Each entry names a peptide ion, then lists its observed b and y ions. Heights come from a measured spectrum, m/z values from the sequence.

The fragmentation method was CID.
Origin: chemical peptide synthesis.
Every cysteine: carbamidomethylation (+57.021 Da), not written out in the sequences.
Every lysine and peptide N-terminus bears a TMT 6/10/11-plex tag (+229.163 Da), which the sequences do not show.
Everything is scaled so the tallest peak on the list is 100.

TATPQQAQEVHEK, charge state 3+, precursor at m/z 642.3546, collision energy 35
321.692|47 [y3++]
331.218|7 [b1+]
371.226|21 [y4++]
376.276|82 [y1+]
402.255|9 [b2+]
435.748|7 [y5++]
499.777|5 [y6++]
503.303|78 [b3+]
505.318|100 [y2+]
535.296|18 [y7++]
599.325|8 [y8++]
600.355|5 [b4+]
710.873|40 [b11++]
711.881|35 [y10++]
728.414|30 [b5+]
741.446|34 [y4+]
762.404|7 [y11++]
775.394|38 [b12++]
797.923|6 [y12++]
856.473|24 [b6+]
870.488|23 [y5+]
927.510|28 [b7+]
998.547|9 [y6+]
1055.568|9 [b8+]
1069.584|6 [y7+]
1184.611|14 [b9+]
1283.679|17 [b10+]

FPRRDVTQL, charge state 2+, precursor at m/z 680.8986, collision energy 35
260.160|2 [y2+]
361.208|2 [y3+]
377.239|21 [b1+]
393.750|11 [b4++]
451.264|22 [b5++]
460.277|2 [y4+]
474.291|1 [b2+]
492.783|10 [y8++]
500.798|13 [b6++]
551.322|10 [b7++]
575.304|1 [y5+]
615.351|100 [b8++]
630.393|13 [b3+]
731.405|8 [y6+]
786.494|7 [b4+]
901.521|3 [b5+]
984.559|10 [y8+]

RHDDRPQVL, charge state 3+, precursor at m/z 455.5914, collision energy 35
132.102|2 [y1+]
193.639|3 [b1++]
231.170|5 [y2+]
262.169|19 [b2++]
306.695|1 [y5++]
319.682|100 [b3++]
359.229|3 [y3+]
364.208|8 [y6++]
377.196|81 [b4++]
386.271|27 [b1+]
421.722|1 [y7++]
490.251|20 [y8++]
503.773|12 [b6++]
523.330|3 [b2+]
567.802|17 [b7++]
612.383|28 [y5+]
617.336|12 [b8++]
638.357|3 [b3+]
727.410|32 [y6+]
753.384|5 [b4+]
842.437|16 [y7+]
979.496|2 [y8+]

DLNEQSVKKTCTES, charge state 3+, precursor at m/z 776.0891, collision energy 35
345.197|60 [b1+]
458.281|25 [b2+]
572.324|45 [b3+]
597.218|5 [y5+]
656.371|45 [y7++]
686.895|50 [b8++]
701.367|80 [b4+]
705.905|25 [y8++]
749.421|65 [y9++]
813.450|100 [y10++]
829.425|50 [b5+]
865.524|25 [b9++]
877.972|20 [y11++]
916.457|45 [b6+]
934.993|35 [y12++]
954.476|60 [y6+]
991.535|75 [y13++]
996.064|15 [b11++]
1015.526|20 [b7+]
1046.587|5 [b12++]
1311.734|20 [y7+]
1497.835|5 [y9+]

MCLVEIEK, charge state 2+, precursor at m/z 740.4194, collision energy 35
361.211|28 [b1+]
376.276|64 [y1+]
505.318|56 [y2+]
521.241|39 [b2+]
618.402|76 [y3+]
634.325|70 [b3+]
733.394|52 [b4+]
747.445|42 [y4+]
846.513|67 [y5+]
862.436|100 [b5+]
959.597|36 [y6+]
975.520|51 [b6+]
1104.563|67 [b7+]
1119.628|62 [y7+]

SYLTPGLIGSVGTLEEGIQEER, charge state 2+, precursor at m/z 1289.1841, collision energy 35
480.266|21 [b2+]
561.263|3 [y4+]
593.350|40 [b3+]
674.347|1 [y5+]
694.397|69 [b4+]
731.368|23 [y6+]
848.472|13 [b6+]
860.411|17 [y7+]
942.489|4 [y18++]
961.556|30 [b7+]
989.453|10 [y8+]
1074.640|30 [b8+]
1102.537|9 [y9+]
1131.661|7 [b9+]
1203.585|7 [y10+]
1218.693|9 [b10+]
1260.607|28 [y11+]
1317.762|6 [b11+]
1359.675|12 [y12+]
1374.783|4 [b12+]
1446.707|11 [y13+]
1475.831|4 [b13+]
1503.729|59 [y14+]
1588.915|3 [b14+]
1616.813|25 [y15+]
1717.957|7 [b15+]
1729.897|5 [y16+]
1786.918|9 [y17+]
1847.000|8 [b16+]
1883.971|100 [y18+]
1985.019|18 [y19+]

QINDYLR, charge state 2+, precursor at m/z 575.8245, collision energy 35
175.119|7 [y1+]
288.203|1 [y2+]
358.229|11 [b1+]
451.266|82 [y3+]
471.313|6 [b2+]
566.293|9 [y4+]
585.356|4 [b3+]
680.336|4 [y5+]
700.383|100 [b4+]
793.420|11 [y6+]
863.446|21 [b5+]
976.530|16 [b6+]

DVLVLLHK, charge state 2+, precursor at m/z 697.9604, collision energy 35
345.197|32 [b1+]
376.276|57 [y1+]
419.789|1 [y5++]
444.266|29 [b2+]
476.331|1 [y6++]
510.326|2 [b7++]
513.335|100 [y2+]
525.865|9 [y7++]
557.350|64 [b3+]
626.419|56 [y3+]
656.418|84 [b4+]
739.503|73 [y4+]
769.502|90 [b5+]
838.571|50 [y5+]
882.586|86 [b6+]
951.655|35 [y6+]
1019.645|26 [b7+]
1050.724|24 [y7+]

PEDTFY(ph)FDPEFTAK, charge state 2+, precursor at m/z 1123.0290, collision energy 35
376.276|10 [y1+]
447.313|4 [y2+]
456.266|16 [b2+]
548.361|4 [y3+]
571.292|21 [b3+]
672.340|2 [b4+]
695.429|9 [y4+]
713.828|2 [y9++]
787.362|1 [y10++]
819.409|24 [b5+]
824.472|2 [y5+]
895.400|2 [y12++]
921.524|100 [y6+]
959.921|5 [y13++]
1036.551|12 [y7+]
1062.438|12 [b6+]
1183.620|5 [y8+]
1209.507|5 [b7+]
1324.534|56 [b8+]
1421.586|2 [b9+]
1426.649|3 [y9+]
1550.629|2 [b10+]
1573.718|2 [y10+]
1674.765|9 [y11+]
1697.697|3 [b11+]
1789.792|2 [y12+]
1869.782|1 [b13+]

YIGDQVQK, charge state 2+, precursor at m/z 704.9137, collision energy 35
366.234|1 [y4++]
376.276|23 [y1+]
393.234|33 [b1+]
504.334|21 [y2+]
506.318|21 [b2+]
508.801|3 [y7++]
563.339|8 [b3+]
603.403|13 [y3+]
678.366|100 [b4+]
731.461|70 [y4+]
806.425|13 [b5+]
846.488|7 [y5+]
903.510|38 [y6+]
905.493|16 [b6+]
1016.594|33 [y7+]
1033.552|14 [b7+]

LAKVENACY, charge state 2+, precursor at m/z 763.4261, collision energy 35
342.112|8 [y2+]
343.254|13 [b1+]
413.149|1 [y3+]
414.291|8 [b2+]
435.812|13 [b4++]
500.334|45 [b5++]
556.784|5 [y7++]
557.355|69 [b6++]
592.874|59 [b7++]
672.889|100 [b8++]
771.549|11 [b3+]
870.618|9 [b4+]
999.660|14 [b5+]
1112.561|12 [y7+]
1113.703|11 [b6+]
1183.598|26 [y8+]
1184.740|16 [b7+]

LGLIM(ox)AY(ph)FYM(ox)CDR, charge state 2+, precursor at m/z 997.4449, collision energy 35
290.146|2 [y2+]
343.254|25 [b1+]
400.276|38 [b2+]
450.177|16 [y3+]
513.360|76 [b3+]
597.212|15 [y4+]
611.209|2 [y8++]
626.444|100 [b4+]
684.727|4 [y9++]
741.269|4 [y10++]
760.275|16 [y5+]
773.479|36 [b5+]
797.811|4 [y11++]
826.321|8 [y12++]
844.516|27 [b6+]
907.344|59 [y6+]
1087.546|25 [b7+]
1150.373|23 [y7+]
1221.410|35 [y8+]
1234.615|20 [b8+]
1368.446|40 [y9+]
1397.678|20 [b9+]
1481.530|25 [y10+]
1544.713|12 [b10+]
1594.614|5 [y11+]
1651.635|22 [y12+]
1704.744|2 [b11+]
1819.771|27 [b12+]

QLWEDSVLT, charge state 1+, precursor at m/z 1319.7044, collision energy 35
471.313|7 [b2+]
657.392|8 [b3+]
786.435|14 [b4+]
901.462|62 [b5+]
988.494|35 [b6+]
1087.562|73 [b7+]
1200.646|100 [b8+]